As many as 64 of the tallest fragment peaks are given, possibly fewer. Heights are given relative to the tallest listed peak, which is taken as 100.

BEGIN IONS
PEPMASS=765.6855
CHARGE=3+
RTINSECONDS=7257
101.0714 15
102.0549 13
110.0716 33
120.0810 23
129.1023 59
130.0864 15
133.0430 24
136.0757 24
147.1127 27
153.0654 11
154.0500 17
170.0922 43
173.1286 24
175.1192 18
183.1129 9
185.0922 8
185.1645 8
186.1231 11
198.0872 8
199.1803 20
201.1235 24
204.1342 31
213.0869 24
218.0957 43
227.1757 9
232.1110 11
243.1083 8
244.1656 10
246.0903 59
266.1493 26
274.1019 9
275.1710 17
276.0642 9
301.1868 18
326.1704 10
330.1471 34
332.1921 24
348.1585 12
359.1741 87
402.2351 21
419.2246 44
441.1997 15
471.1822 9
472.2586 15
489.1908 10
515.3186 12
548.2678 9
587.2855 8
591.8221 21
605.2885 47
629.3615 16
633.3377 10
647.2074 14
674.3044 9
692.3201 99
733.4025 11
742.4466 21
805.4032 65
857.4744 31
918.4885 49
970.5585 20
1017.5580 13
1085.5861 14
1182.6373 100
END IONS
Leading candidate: NMLIDC[Carbamidomethyl]ENQC[Carbamidomethyl]VIISGESGAGK, 99%
Chemical formula: C92H155N27O35S3
Theoretical neutral mass: 2294.0341 Da
Precursor error: +0.2 ppm
Explained intensity: 57%
Bonds covered: 15 of 20
Source protein: Unconventional myosin-If (MYO1F, O00160)
Position in protein: 96-116
Residues the ladder does not order: N1-M2, C6-C10
Identified fragments: 147.11 [y1]; 204.13 [y2]; 275.17 [y3]; 332.19 [y4]; 419.22 [y5]; 548.27 [y6]; 605.29 [y7]; 692.32 [y8]; 805.40 [y9]; 918.49 [y10]; 1017.56 [y11]; 246.09 [b2]; 359.17 [b3]; 472.26 [b4]; 587.29 [b5]; 129.10 [y1-H2O]; 130.09 [y1-NH3]; 186.12 [y2-H2O]; 674.30 [y8-H2O]; 218.10 [a2]; 173.13 [internal IS-CO]; 183.11 [internal IS-H2O]; 199.18 [internal LI-CO]; 201.12 [internal IS]; 227.18 [internal LI]; 243.11 [internal NQ]; 274.10 [internal SGE]; 276.06 [internal DC[Carbamidomethyl]]; 101.07 [imm Q]; 102.05 [imm E]; 133.04 [imm C(cam)]

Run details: Organism(s): Homo sapiens. Recorded for this sample: material: peripheral blood mononuclear cells; treatment: inflammatory stimulation plus dexamethasone; extract: cytoplasmic proteins. Digestion was done with trypsin. Acquired with HCD fragmentation.